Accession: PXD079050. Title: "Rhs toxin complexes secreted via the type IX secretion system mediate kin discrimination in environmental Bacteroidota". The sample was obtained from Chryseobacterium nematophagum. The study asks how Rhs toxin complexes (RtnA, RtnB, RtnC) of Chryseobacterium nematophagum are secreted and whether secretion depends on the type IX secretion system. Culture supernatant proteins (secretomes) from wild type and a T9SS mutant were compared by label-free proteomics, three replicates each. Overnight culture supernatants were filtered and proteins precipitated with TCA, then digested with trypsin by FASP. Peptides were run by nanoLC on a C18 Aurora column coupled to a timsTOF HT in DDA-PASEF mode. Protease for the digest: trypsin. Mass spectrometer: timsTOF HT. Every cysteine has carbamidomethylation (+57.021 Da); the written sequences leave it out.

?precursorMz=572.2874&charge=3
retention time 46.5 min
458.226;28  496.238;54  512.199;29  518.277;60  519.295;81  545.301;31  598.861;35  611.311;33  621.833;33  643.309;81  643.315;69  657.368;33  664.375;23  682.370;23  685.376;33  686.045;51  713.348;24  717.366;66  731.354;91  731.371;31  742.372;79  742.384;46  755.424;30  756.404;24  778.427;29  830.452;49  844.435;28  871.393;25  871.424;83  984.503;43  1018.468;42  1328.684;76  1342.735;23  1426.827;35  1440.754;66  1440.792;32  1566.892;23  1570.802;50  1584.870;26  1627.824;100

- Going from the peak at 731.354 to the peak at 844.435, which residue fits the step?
  The spacing of 113.081 matches leucine or isoleucine (L/I), whose residue mass is 113.084.

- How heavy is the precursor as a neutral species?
  Neutral mass = 3 × (m/z − 1.00728) = 1713.840 Da.

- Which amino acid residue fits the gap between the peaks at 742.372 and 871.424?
  Peak-to-peak difference 129.052; matches glutamate (E), residue mass 129.043.

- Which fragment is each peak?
  1627.824 is y14, 731.354 is b7, 871.424 is y7, 643.309 is y5, 742.372 is y6, 1328.684 is y11, 496.238 is y4, 1570.802 is y13, 984.503 is y8, 844.435 is b8, 713.348 is b7-H2O

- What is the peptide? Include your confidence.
  SGELSKEIEVFDFSK [secure, 99%]